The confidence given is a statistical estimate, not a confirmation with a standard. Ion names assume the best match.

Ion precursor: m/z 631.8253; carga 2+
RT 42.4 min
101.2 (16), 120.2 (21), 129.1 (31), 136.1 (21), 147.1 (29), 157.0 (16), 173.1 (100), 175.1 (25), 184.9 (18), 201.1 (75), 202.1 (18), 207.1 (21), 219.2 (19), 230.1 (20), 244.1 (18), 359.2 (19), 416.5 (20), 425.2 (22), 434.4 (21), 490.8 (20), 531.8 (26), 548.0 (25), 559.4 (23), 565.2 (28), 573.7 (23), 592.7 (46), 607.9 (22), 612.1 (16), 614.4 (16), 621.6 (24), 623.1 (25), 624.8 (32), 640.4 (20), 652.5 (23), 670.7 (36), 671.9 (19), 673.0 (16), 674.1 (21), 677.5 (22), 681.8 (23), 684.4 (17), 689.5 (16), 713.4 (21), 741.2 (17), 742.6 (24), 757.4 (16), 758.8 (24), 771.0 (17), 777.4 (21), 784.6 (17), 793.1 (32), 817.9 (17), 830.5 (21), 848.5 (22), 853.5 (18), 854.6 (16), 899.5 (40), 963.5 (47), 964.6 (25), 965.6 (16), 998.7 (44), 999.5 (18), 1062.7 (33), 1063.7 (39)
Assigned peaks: 175.1: y1 +R; 359.2: y3 +AL; 559.4: y5 +AE; 777.4: y7 +M(ox)A; 848.5: y8 +A; 963.5: y9 +D; 1062.7: y10 +V; 531.8: y10^2; 201.1: b2 +TV; 757.4: b8-18; 173.1: a2; 623.1: precursor-18^2; 964.6: y9+i
Assignment: TVVDAM(ox)AAEALR, probability 99%
PTMs: oxidation on M6
Molecular formula: C52H91N15O19S
Calculated mass: 1261.6336 Da
Matched intensity: 28%
Bond coverage: 7 of 11
Taxon: Toxoplasma gondii
Measured neutral mass: 1261.636 Da

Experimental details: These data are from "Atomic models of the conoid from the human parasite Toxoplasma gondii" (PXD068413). The sample was obtained from Toxoplasma gondii. Proteins were proteolysed with trypsin. The experiment used Orbitrap Eclipse as its mass spectrometer. MS2 resolution: low (0.5 m/z tolerance).